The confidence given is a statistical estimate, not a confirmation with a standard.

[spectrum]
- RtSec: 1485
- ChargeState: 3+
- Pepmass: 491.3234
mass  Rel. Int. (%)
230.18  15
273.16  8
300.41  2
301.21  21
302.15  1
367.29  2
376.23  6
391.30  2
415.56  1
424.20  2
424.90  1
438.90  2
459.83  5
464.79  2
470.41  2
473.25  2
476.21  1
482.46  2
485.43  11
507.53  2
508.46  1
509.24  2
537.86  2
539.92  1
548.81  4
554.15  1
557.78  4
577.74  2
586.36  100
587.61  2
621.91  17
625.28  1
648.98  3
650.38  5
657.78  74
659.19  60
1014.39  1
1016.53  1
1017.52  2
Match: (tmt)-APGVANK(tmt)K(tmt)
Reliability: very strong, 99%
Calculated mass: 1470.9491 Da
Mass error: -0.5 ppm
Matched intensity: 42%
Bonds covered: 4 of 7
Source protein: Coxsackievirus and adenovirus receptor homolog (Cxadr, P97792)
Protein's organism: Mus musculus
Annotation:
273.16  a1
301.21  b1
376.23  y1
459.83  y4(2+)
485.43  precursor-18(3+)
509.24  y5(2+)
548.81  b7(2+)
586.36  y7(2+)

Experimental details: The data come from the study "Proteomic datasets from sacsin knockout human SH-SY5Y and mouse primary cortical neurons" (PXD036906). The sample is from Mus musculus. Protease: trypsin. The technique used to fragment the peptides was CID. Expect fragment mass errors of up to 0.5 m/z.